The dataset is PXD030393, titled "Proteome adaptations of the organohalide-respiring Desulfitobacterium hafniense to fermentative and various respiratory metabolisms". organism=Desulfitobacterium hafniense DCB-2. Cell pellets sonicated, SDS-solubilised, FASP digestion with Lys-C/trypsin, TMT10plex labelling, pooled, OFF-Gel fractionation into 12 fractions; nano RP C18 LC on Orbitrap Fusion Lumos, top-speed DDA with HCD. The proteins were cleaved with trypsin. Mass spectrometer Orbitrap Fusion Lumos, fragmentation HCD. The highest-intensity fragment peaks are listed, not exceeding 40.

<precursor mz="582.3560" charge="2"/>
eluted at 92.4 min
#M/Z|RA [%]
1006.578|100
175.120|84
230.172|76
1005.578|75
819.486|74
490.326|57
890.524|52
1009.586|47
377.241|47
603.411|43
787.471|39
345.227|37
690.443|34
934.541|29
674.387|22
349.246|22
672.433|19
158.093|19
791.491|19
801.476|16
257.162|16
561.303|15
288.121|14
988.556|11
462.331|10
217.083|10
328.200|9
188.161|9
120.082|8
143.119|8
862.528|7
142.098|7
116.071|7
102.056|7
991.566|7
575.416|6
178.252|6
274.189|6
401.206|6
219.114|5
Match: [TMT6plex]-FLISEAVR
Confidence: very high
Other possibilities: none
Molecular formula: C51[13C]4H91N12[15N]O14
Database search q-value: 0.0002
From protein: L-aspartate oxidase (Dhaf_0157, B8FZE2)
Measured neutral mass: 1162.697 Da
Order not fixed by the main ion series: none
Annotated peaks: 102.056 (imm. E) | 120.082 (imm. F) | 158.093 (y1-NH3+) | 175.120 (y1+) | 217.083 (internal SE) | 230.172 (intact tag) | 257.162 (y2-NH3+) | 274.189 (y2+) | 288.121 (internal SEA) | 328.200 (y3-NH3+) | 345.227 (y3+) | 349.246 (a1+) | 377.241 (b1+) | 401.206 (internal ISEA) | 462.331 (a2+) | 490.326 (b2+) | 561.303 (y5+) | 575.416 (a3+) | 603.411 (b3+) | 672.433 (b4-H2O+) | 674.387 (y6+) | 690.443 (b4+) | 787.471 (y7+) | 791.491 (a5+) | 801.476 (b5-H2O+) | 819.486 (b5+) | 862.528 (a6+) | 890.524 (b6+)